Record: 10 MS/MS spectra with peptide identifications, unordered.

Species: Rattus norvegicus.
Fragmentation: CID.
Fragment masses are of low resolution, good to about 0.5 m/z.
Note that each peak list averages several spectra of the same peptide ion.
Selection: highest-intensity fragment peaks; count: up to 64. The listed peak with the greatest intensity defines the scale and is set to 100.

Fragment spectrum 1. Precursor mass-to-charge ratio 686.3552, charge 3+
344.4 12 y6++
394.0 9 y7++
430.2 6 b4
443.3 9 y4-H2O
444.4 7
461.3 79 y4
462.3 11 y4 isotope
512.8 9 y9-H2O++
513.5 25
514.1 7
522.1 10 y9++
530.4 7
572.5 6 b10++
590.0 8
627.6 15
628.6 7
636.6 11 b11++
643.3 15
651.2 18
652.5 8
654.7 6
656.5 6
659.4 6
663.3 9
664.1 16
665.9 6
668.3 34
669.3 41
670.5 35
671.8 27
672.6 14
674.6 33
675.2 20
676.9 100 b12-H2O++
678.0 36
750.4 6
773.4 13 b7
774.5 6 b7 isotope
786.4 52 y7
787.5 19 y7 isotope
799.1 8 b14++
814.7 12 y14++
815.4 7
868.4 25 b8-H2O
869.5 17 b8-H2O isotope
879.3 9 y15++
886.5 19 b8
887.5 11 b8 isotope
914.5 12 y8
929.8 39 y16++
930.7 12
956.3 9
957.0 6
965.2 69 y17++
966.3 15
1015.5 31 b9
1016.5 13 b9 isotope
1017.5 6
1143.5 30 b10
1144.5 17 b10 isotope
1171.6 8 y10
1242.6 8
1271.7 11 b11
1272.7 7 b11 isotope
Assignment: KATEEDVLEQKVPEATNR
Confidence: 0.99
Not ruled out: none
Modified residues: none
Elemental formula: C86H145N25O33
Theoretical neutral mass: 2056.0437 Da

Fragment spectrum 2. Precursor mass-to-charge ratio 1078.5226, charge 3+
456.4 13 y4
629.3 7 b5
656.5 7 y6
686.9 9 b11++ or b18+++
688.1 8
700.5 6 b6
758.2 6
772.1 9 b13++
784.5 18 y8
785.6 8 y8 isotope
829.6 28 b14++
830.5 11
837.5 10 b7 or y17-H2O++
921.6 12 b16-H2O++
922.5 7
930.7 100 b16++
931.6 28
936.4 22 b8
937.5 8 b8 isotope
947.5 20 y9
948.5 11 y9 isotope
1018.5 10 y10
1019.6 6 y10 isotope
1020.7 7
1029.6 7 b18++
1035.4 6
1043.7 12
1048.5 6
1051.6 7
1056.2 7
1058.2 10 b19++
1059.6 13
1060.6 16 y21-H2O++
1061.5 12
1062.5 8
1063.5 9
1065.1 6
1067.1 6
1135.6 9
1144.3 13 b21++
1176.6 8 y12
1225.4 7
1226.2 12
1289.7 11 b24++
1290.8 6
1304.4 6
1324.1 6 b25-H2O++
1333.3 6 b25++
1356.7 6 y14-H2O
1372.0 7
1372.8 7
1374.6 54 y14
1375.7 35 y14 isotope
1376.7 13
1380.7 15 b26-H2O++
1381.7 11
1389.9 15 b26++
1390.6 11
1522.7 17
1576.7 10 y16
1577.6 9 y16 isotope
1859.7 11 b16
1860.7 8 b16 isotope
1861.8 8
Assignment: LRETEAHVC(cam)FEGLDSDPTGTAYGASIPLAR
Confidence: 0.99
Not ruled out: none
Modified residues: carbamidomethylation on C9
Elemental formula: C139H217N39O48S
Theoretical neutral mass: 3232.5459 Da
Organism: Rattus norvegicus

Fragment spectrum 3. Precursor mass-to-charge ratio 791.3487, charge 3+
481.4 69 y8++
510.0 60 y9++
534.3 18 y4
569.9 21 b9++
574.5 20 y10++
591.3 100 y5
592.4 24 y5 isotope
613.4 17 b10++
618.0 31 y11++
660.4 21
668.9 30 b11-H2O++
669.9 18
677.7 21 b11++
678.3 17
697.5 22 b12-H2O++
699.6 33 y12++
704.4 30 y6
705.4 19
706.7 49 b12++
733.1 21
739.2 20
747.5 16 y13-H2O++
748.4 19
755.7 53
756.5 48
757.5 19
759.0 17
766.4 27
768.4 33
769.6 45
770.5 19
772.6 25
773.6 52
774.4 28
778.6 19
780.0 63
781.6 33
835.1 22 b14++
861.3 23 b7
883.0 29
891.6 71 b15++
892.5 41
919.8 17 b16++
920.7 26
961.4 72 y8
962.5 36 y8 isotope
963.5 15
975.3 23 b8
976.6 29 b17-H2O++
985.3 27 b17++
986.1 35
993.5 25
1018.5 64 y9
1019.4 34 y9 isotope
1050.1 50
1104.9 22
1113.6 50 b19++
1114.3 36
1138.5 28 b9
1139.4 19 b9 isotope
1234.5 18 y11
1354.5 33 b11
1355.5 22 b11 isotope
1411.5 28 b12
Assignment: KEDSC(cam)QLNYSEGPC(cam)LGMQQK
Confidence: 0.99
Not ruled out: none
Modified residues: carbamidomethylation on C5 and carbamidomethylation on C14
Elemental formula: C96H154N28O36S3
Theoretical neutral mass: 2371.0243 Da
Organism: Rattus norvegicus

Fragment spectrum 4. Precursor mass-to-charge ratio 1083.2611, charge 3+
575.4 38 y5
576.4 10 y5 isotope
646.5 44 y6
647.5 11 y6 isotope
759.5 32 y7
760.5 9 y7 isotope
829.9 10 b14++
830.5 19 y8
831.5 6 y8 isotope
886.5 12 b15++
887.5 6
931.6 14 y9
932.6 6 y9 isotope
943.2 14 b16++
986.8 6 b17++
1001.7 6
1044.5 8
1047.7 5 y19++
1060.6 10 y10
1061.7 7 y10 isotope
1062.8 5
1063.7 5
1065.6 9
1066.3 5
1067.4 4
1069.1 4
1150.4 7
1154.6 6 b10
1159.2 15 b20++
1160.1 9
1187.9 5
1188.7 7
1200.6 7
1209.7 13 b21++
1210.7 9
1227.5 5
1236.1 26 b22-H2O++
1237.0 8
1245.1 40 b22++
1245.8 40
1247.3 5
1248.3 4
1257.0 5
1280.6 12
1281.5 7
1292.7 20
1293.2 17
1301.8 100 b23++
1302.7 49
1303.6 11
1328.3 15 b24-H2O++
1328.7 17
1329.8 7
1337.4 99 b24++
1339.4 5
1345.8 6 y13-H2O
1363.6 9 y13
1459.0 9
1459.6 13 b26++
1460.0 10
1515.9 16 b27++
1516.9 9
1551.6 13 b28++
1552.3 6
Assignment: LDPLIIAFDRPFLM(ox)IISDTETAIAPFLAK
Confidence: 0.99
Not ruled out: none
Modified residues: oxidation on M14
Elemental formula: C153H243N33O42S
Theoretical neutral mass: 3246.7614 Da
Organism: Rattus norvegicus

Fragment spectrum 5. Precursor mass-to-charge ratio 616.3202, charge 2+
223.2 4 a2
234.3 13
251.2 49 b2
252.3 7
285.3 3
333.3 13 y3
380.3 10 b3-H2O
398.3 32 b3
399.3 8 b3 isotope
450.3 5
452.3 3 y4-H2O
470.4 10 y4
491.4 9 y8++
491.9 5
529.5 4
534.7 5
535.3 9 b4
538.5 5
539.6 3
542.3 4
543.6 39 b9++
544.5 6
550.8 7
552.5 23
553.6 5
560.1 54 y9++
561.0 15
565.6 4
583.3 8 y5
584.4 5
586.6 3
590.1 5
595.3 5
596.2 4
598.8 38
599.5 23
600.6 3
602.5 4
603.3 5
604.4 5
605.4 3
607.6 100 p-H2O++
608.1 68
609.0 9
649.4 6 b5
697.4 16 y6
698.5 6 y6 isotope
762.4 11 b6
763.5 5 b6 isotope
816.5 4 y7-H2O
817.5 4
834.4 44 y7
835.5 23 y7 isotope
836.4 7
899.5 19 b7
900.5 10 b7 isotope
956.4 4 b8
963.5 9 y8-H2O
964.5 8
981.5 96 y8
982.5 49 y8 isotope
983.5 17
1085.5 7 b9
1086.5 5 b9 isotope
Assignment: IHFHNLHGEK
Confidence: 0.99
Not ruled out: none
Modified residues: none
Elemental formula: C56H82N18O14
Theoretical neutral mass: 1230.6258 Da

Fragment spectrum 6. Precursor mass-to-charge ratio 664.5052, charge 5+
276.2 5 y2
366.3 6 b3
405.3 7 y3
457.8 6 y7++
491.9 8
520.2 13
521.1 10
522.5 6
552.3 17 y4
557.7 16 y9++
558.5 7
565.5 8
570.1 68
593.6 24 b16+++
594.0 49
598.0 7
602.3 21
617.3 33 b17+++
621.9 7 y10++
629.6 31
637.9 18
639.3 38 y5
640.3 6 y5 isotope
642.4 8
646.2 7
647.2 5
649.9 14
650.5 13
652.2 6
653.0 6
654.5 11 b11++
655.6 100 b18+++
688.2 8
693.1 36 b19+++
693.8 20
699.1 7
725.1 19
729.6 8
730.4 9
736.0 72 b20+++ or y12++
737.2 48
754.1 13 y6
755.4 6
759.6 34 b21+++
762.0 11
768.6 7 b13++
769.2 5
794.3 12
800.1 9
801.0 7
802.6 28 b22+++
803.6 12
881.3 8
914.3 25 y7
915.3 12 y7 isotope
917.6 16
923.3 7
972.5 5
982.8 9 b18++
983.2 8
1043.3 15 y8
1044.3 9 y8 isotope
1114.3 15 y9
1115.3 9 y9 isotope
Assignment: HIDIHPENTHILDGNAADLQAEC(cam)DSFEEK
Confidence: 0.99
Not ruled out: none
Modified residues: carbamidomethylation on C23
Elemental formula: C140H212N40O52S
Theoretical neutral mass: 3317.4895 Da

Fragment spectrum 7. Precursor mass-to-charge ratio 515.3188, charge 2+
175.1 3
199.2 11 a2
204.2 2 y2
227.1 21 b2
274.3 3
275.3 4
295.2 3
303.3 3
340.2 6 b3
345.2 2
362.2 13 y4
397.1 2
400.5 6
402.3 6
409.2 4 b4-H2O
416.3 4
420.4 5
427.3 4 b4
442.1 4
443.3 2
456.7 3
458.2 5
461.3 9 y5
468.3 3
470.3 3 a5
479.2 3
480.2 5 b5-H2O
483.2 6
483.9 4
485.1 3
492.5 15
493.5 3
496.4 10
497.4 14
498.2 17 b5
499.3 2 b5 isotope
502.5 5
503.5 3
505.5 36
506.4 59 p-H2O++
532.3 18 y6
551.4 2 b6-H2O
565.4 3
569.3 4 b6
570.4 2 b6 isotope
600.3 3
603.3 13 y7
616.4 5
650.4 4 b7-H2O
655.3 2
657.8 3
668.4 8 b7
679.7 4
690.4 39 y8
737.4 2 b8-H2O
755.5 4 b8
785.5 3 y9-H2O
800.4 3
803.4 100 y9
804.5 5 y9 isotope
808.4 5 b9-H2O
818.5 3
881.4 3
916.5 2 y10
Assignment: LLLSAAVSAGK
Confidence: 0.99
Not ruled out: none
Modified residues: none
Elemental formula: C46H84N12O14
Theoretical neutral mass: 1028.6230 Da
Organism: Rattus norvegicus

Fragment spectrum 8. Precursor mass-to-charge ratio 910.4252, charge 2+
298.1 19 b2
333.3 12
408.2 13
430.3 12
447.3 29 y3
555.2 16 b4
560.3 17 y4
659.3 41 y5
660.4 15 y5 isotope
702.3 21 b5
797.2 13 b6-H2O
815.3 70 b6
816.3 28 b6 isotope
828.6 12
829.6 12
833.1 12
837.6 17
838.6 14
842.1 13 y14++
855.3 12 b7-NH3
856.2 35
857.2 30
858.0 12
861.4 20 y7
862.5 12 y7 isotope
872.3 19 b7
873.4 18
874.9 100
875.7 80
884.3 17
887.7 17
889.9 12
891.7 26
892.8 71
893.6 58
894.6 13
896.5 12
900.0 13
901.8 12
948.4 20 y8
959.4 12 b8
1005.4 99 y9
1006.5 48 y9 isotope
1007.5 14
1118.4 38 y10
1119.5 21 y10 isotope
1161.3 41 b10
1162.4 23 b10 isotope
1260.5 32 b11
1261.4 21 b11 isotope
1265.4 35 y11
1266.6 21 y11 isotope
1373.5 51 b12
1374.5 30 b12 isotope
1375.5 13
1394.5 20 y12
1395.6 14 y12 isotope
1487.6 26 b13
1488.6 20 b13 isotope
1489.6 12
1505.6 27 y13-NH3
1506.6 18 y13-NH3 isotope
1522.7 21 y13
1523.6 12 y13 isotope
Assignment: HC(cam)QEFLGSSDVINWK
Confidence: 0.99
Not ruled out: none
Modified residues: carbamidomethylation on C2
Elemental formula: C80H118N22O25S
Theoretical neutral mass: 1818.8359 Da
Organism: Rattus norvegicus

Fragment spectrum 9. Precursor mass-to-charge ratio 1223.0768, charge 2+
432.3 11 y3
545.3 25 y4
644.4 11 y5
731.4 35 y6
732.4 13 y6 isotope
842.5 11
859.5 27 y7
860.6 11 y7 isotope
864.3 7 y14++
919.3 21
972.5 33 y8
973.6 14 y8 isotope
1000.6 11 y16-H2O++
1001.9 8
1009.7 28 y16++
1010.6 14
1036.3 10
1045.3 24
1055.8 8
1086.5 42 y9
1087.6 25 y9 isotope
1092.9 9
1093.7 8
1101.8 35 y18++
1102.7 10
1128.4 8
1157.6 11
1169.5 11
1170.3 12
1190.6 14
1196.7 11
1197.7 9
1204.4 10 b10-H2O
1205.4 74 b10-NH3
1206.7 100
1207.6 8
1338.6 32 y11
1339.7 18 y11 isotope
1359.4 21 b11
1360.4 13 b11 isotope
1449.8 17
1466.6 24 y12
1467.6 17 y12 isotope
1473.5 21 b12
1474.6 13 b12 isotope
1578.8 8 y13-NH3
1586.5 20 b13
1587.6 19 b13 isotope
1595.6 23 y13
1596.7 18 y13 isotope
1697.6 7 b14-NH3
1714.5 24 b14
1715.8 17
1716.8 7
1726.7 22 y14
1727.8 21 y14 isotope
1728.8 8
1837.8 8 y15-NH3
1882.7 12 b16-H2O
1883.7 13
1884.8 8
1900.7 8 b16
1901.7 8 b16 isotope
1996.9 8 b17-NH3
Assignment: NELAYQMEQDHNLQSVLQER
Confidence: 0.99
Not ruled out: none
Modified residues: none
Elemental formula: C102H161N31O37S
Theoretical neutral mass: 2444.1390 Da

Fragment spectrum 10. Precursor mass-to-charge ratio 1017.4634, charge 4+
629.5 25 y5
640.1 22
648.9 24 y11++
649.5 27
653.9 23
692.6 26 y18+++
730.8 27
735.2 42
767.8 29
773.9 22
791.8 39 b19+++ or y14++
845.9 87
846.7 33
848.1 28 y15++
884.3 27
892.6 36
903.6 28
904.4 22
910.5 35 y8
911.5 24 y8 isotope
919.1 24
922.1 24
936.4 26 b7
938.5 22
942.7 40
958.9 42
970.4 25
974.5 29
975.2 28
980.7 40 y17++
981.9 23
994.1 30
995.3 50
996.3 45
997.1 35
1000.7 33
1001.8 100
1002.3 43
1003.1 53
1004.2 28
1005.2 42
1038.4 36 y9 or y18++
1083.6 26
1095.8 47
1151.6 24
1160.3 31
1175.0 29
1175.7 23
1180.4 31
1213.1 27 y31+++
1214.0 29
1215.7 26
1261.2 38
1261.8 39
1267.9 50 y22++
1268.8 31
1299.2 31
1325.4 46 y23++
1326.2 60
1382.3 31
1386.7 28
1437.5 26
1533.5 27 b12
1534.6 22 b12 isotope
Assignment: (ac)-MEKDFQDIQQLDSEENDHQLIGDEEQGSHVQNLR
Confidence: 0.90
Not ruled out: none
Modified residues: acetylation on the N-terminus
Elemental formula: C168H260N50O66S
Theoretical neutral mass: 4065.8246 Da
Organism: Rattus norvegicus